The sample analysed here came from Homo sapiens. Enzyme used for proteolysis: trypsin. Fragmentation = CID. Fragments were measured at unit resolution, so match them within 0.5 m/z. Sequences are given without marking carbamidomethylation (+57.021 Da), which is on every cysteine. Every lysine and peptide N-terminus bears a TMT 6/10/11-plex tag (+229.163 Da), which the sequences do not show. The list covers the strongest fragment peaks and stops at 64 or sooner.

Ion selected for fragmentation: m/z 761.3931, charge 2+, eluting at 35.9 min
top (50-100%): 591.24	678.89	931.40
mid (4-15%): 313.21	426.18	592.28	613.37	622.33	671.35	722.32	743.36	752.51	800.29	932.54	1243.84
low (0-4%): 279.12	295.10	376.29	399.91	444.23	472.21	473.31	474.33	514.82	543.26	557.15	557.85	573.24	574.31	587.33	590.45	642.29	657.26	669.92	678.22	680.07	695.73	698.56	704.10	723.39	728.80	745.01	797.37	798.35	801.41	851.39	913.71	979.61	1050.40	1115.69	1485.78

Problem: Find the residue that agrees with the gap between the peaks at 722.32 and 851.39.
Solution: Here the gap is 129.07, a match for glutamate (E) with its residue mass of 129.04.

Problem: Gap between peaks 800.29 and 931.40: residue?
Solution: The residue matching the gap of 131.11 is methionine (M), residue mass 131.04.

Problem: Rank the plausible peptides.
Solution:
- LEAQEMPSQLF, probability 99%

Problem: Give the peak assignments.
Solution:
y2 279.12
y5-NH3 574.31
y5 591.24
y5 iso1 592.28
b4 671.35
y6 722.32
y6 iso1 723.39
precursor-H2O(2+) 752.51
b5 800.29
b5 iso1 801.41
y7 851.39
b6 931.40
b6 iso1 932.54
b8 1115.69

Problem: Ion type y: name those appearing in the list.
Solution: y2, y5, y6 and y7.

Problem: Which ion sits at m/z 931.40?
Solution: At m/z 931.40: b6, corresponding to the first 6 residues (LEAQEM), charge 1+.